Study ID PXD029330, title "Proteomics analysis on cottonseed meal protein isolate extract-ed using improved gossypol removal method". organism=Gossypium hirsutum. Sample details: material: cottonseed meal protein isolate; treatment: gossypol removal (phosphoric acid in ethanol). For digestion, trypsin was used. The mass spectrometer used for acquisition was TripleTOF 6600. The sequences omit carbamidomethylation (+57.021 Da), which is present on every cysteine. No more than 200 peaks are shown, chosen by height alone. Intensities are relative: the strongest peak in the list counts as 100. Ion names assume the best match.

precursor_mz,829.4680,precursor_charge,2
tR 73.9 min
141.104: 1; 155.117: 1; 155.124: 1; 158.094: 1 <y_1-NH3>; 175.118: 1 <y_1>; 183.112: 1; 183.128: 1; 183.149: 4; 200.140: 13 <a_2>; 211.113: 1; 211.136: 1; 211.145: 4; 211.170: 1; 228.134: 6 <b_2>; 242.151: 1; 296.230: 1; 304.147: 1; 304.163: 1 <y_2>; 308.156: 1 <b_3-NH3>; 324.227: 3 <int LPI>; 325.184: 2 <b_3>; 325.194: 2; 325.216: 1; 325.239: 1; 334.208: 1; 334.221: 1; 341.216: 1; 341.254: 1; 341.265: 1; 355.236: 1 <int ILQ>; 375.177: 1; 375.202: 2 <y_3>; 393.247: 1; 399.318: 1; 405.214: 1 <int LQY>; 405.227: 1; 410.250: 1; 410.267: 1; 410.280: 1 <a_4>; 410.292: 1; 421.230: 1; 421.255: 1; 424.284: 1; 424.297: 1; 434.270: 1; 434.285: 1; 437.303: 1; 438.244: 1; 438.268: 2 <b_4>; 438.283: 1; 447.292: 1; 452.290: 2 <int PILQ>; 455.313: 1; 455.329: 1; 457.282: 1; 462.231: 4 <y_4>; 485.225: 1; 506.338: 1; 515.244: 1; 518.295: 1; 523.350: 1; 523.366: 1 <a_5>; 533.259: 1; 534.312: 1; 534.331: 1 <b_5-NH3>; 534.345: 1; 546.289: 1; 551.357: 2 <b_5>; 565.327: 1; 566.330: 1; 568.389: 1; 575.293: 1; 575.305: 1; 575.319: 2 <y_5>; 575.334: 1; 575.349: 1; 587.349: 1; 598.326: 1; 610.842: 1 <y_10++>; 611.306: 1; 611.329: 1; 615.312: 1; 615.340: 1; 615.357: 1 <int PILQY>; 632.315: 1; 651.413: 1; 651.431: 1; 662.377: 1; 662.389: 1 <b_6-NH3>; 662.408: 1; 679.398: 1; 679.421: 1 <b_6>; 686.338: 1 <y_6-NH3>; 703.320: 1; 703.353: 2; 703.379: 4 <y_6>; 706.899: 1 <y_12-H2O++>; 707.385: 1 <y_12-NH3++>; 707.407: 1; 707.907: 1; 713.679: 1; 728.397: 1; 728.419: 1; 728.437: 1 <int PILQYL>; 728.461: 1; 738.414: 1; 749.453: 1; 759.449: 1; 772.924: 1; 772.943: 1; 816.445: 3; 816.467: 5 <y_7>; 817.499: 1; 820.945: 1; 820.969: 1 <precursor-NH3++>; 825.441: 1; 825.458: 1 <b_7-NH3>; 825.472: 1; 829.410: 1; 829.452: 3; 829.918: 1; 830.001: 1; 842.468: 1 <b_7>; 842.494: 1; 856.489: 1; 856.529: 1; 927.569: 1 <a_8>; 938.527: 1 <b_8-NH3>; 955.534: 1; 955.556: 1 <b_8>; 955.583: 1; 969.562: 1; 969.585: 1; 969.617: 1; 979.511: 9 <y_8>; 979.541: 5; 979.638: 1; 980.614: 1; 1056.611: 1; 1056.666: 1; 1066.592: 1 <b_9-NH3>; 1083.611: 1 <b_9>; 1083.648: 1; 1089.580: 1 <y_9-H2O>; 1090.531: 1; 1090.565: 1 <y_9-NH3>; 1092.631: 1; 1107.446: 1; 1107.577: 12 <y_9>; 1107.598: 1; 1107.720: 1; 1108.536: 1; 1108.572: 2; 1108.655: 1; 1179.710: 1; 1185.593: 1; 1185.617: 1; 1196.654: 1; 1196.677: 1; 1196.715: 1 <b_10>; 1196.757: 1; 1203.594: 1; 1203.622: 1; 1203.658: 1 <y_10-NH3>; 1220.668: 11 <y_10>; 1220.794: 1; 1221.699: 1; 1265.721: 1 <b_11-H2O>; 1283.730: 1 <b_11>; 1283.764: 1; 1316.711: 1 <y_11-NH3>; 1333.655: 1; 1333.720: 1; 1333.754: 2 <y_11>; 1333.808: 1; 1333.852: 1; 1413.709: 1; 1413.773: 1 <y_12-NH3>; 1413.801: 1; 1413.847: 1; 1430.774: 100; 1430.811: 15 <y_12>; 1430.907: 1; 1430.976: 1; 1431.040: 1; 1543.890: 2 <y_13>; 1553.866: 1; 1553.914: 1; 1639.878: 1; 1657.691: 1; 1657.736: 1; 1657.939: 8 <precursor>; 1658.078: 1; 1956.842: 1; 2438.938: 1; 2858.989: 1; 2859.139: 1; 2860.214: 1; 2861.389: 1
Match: NLPILQYLQLSAER
Posterior probability: 99%
Other contenders: none
Mods: none; Precursor mass error: +0.9 ppm; Share of listed intensity explained: 42%; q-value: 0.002; Residues the ladder does not order: none